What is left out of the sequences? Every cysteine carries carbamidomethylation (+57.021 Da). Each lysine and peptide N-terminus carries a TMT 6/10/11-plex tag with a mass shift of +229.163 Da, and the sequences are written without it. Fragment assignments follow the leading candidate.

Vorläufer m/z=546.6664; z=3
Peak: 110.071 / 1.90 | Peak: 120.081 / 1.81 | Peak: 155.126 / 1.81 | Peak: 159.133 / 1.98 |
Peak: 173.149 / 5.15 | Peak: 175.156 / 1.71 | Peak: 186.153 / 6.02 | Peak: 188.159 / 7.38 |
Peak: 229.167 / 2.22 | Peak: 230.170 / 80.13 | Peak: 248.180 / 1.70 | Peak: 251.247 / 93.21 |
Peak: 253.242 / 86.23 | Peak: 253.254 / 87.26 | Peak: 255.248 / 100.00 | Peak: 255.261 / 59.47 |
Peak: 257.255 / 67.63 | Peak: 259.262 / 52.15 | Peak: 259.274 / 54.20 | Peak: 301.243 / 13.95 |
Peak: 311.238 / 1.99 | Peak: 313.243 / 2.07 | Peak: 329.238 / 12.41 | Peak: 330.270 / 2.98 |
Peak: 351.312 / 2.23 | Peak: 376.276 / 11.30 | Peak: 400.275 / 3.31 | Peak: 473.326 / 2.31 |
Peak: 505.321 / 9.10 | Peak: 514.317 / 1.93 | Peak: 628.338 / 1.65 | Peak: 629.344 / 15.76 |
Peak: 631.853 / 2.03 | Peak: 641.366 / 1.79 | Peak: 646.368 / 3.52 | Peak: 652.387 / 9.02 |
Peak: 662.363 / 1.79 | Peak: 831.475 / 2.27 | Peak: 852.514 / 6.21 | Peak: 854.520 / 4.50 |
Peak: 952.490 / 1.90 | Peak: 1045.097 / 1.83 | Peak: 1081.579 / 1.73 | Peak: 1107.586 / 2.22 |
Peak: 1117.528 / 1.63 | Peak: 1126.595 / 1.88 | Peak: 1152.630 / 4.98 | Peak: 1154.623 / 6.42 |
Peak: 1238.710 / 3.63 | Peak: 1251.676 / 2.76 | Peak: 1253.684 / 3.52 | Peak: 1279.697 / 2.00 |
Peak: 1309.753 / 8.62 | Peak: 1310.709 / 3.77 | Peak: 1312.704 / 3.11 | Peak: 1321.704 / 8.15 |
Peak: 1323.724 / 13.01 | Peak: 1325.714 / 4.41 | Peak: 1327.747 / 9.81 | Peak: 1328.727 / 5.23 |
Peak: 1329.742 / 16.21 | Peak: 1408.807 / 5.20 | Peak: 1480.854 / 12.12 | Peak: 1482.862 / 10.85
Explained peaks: 376.28 = y1 +K, 505.32 = y2 +E, 652.39 = y3 +F, 1238.71 = y6 +NDK, 1309.75 = y7 +A, 329.24 = b1 +V, 400.28 = b2 +A, 514.32 = b3 +N, 629.34 = b4 +D, 646.37 = y7-H2O^2, 301.24 = a1, 120.08 = immonium F, 230.17 = intact tag
Peptide: VANDKFEK, high, 90%
PTMs: only the fixed ones
Molecular formula: C66[13C]12H127N14[15N]3O20
Calculated monoisotopic mass: 1636.9757 Da
Bonds covered: 7 of 7
Observed mass: 1636.977 Da

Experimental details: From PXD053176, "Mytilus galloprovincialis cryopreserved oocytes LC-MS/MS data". Material from Mytilus galloprovincialis was analysed. Sample details: material: oocytes; multiplexed conditions: seawater control, DMSO 1.5 M, ethylene glycol 1.5 M, each cryoprotectant with flash freezing or monitored slow freezing; fraction: 6. enzyme=trypsin. MS instrument: LTQ Orbitrap Elite.